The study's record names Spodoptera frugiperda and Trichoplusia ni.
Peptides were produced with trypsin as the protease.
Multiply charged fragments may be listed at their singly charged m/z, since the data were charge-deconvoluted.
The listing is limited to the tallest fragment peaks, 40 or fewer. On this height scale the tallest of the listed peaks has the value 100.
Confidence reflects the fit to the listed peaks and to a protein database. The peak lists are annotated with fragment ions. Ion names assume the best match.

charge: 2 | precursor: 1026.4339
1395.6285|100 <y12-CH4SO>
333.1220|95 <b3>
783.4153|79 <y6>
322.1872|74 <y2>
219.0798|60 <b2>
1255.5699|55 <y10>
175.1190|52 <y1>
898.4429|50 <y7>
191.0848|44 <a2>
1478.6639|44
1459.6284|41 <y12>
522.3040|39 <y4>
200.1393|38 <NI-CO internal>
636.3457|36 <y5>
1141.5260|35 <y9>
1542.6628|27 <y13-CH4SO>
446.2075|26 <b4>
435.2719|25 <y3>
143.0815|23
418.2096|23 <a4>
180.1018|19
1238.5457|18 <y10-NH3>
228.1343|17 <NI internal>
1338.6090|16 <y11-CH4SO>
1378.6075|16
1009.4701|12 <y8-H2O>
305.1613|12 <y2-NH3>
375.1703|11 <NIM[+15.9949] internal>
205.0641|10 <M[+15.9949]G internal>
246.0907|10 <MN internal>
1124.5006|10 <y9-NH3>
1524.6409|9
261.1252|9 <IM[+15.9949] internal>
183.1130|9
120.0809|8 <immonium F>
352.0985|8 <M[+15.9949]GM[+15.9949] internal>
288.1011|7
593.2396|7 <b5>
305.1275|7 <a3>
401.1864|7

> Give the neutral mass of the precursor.
Mass (neutral) 2050.853 Da, computed as (m/z − 1.00728) × 2.

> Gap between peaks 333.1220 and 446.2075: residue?
It works out to 113.0855, which fits leucine or isoleucine (L/I) (residue mass 113.0841).

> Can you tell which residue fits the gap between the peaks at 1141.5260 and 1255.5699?
The interval measures 114.0439 and matches asparagine (N), residue mass 114.0429.

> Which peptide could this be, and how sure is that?
SMNIM[+15.9949]GM[+15.9949]NNEDFNSIFR - 99%

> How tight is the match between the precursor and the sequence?
theoretical_mz=1026.4346; error=-0.7 ppm.

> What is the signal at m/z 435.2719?
Peak m/z 435.2719 -> y3: the last 3 residues (IFR), charge 1+.

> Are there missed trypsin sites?
It has none.